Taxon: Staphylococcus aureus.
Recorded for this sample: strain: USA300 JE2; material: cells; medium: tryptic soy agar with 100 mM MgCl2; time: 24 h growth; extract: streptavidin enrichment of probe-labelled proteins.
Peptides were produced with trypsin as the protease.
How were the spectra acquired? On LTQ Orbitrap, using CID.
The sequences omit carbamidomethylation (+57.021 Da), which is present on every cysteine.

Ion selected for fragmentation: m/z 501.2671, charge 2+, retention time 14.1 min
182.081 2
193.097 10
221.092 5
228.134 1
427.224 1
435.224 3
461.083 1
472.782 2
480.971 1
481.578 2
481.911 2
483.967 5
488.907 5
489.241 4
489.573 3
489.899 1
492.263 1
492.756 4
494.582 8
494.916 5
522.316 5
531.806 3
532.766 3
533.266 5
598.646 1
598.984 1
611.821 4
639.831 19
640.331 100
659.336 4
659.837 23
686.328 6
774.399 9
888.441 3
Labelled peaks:
y7 774.399
y8 888.441
b2 228.134
p-H2O 2+ 492.263
p-NH3 2+ 492.756
Best match: INDNEAVVK
Probability: 0.90
Elemental formula: C42H72N12O16
Backbone bonds with an ion: 2 of 8
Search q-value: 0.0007